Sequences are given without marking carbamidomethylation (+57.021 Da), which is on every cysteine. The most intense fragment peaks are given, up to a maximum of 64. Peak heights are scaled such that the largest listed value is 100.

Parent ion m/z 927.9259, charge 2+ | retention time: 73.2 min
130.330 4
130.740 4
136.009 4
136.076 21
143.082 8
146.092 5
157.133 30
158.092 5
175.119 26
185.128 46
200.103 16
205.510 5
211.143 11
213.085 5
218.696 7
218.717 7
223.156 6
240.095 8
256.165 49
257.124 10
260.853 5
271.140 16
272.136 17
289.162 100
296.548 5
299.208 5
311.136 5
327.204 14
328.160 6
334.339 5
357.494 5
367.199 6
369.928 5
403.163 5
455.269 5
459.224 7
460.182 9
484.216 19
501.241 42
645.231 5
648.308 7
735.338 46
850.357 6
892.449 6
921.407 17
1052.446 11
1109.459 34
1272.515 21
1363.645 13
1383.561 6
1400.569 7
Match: ALAAQQYGMADSFPDNR [confident, 99%]
Modified residues: none | Precursor error: +0.3 ppm | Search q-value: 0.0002 | Protein match: Conjugal transfer protein (pilX4, B1VJ47) | Protein positions: 563-579 | Species: Proteus mirabilis | Order taken from the database: A1-L2, P14-D15
Annotation:
m/z 175.12: y1 +R
m/z 289.16: y2 +N
m/z 501.24: y4 +PD
m/z 648.31: y5 +F
m/z 735.34: y6 +S
m/z 850.36: y7 +D
m/z 921.41: y8 +A
m/z 1052.45: y9 +M
m/z 1109.46: y10 +G
m/z 1272.52: y11 +Y
m/z 1400.57: y12 +Q
m/z 185.13: b2 +AL
m/z 256.17: b3 +A
m/z 327.20: b4 +A
m/z 455.27: b5 +Q
m/z 158.09: y1-NH3
m/z 272.14: y2-NH3
m/z 484.22: y4-NH3
m/z 1383.56: y12-NH3
m/z 157.13: a2
m/z 299.21: a4
m/z 143.08: internal AA
m/z 200.10: internal AQ
m/z 213.09: internal PD
m/z 257.12: internal QQ
m/z 271.14: internal AAQ
m/z 328.16: internal AQQ
m/z 136.08: Imm-Y

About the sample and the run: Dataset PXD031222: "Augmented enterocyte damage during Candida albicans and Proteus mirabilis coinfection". Species in the dataset: Candida albicans and Proteus mirabilis HI4320. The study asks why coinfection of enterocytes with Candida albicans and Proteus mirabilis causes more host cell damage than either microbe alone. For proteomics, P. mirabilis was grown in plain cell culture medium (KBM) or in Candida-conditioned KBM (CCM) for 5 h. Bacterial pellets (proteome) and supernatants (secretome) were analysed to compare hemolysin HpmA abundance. Recorded for this sample: strain: HI4320; medium: KBM cell culture medium; treatment: none (unconditioned medium); time: 5 h. The protein sample was treated with trypsin for digestion. The mass spectrometer was Q Exactive HF.